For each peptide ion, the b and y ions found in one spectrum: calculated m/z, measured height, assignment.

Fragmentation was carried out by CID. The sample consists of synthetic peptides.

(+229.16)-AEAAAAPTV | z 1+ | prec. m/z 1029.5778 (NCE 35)
430.25 9 b2
501.29 13 b3
572.32 32 b4
643.36 72 b5
714.40 100 b6
811.45 2 b7
912.50 7 b8

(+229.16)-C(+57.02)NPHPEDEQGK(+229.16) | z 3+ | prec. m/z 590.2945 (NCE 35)
369.68 13 b4^2
376.28 12 y1
390.20 20 b1
418.21 4 b5^2
433.30 33 y2
482.73 21 b6^2
504.24 26 b2
516.26 100 y7^2
540.24 38 b7^2
561.36 20 y3
601.30 6 b3
604.76 13 b8^2
633.32 4 y9^2
668.79 15 b9^2
690.40 17 y4
697.30 3 b10^2
738.36 76 b4
805.43 25 y5
835.41 1 b5
934.47 4 y6
1031.52 17 y7

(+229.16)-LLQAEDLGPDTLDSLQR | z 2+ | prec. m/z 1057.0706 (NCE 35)
343.25 8 b1
456.34 13 b2
474.24 3 y8^2
503.29 48 y4
584.40 19 b3
618.32 4 y5
655.43 11 b4
731.40 2 y6
784.48 21 b5
829.41 1 y15^2
832.45 55 y7
885.95 2 y16^2
899.50 100 b6
947.48 3 y8
1012.59 36 b7
1044.53 12 y9
1069.61 18 b8
1101.55 36 y10
1166.66 1 b9
1214.64 72 y11
1281.69 38 b10
1329.66 14 y12
1382.74 3 b11
1458.71 9 y13
1495.82 2 b12
1529.74 13 y14
1610.85 27 b13
1657.80 3 y15
1697.88 1 b14
1770.89 9 y16
1810.96 2 b15
1939.02 3 b16

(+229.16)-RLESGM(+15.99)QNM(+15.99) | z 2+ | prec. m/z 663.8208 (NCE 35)
280.10 6 y2
358.22 3 b4^2
386.27 9 b1
386.73 3 b5^2
408.15 3 y3
460.25 12 b6^2
499.36 18 b2
524.28 15 b7^2
555.19 9 y4
581.30 100 b8^2
612.21 9 y5
628.40 42 b3
699.24 15 y6
715.43 9 b4
772.45 6 b5
919.49 9 b6
941.37 3 y8
1047.55 9 b7
1161.59 15 b8

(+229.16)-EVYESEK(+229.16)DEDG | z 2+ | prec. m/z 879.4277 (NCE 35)
359.21 7 b1
458.28 7 b2
621.34 6 b3
662.36 6 b7^2
719.88 51 b8^2
750.39 9 b4
784.40 15 b9^2
792.39 8 y5
837.42 3 b5
841.91 100 b10^2
921.44 1 y6
966.46 4 b6
1008.47 8 y7
1137.51 3 y8
1300.57 5 y9
1399.64 4 y10

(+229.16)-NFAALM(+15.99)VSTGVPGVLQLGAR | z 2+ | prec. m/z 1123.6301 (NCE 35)
491.28 8 b2
544.32 4 y5
562.32 15 b3
633.36 23 b4
657.40 8 y6
746.44 23 b5
893.48 19 b6
910.55 100 y9
992.54 15 b7
1009.62 8 y10
1066.64 19 y11
1079.58 12 b8
1167.68 12 y12
1180.62 4 b9
1237.64 8 b10
1254.72 31 y13
1336.71 42 b11
1353.78 19 y14
1500.82 12 y15
1613.90 4 y16
1684.94 4 y17

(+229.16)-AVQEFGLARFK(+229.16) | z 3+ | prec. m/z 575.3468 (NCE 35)
301.21 6 b1
375.74 2 y4^2
376.28 12 y1
400.28 9 b2
460.80 2 y6^2
523.34 23 y2
528.33 9 b3
534.33 100 y7^2
598.85 2 y8^2
601.35 14 b9^2
657.38 40 b4
662.88 17 y9^2
674.88 4 b10^2
712.42 23 y10^2
750.48 1 y4
804.45 6 b5
861.47 16 b6
863.57 1 y5
920.59 1 y6
974.55 4 b7
1045.59 2 b8
1067.66 1 y7

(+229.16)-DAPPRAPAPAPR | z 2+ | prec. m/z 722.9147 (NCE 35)
345.20 3 b1
416.23 2 b2
466.77 1 y9^2
515.30 5 y10^2
550.82 100 y11^2
587.33 1 b10^2
608.35 3 y6
635.86 1 b11^2
679.39 4 y7
1100.63 2 y11
1270.71 1 b11

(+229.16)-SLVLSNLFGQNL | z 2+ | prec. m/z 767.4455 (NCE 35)
246.14 9 y2
374.20 5 y3
430.29 18 b2
431.22 27 y4
529.35 100 b3
578.29 45 y5
642.44 59 b4
691.38 36 y6
729.47 55 b5
805.42 14 y7
843.51 45 b6
892.45 27 y8
956.60 91 b7
1005.54 55 y9
1103.67 64 b8
1104.60 68 y10
1160.69 23 b9
1288.75 36 b10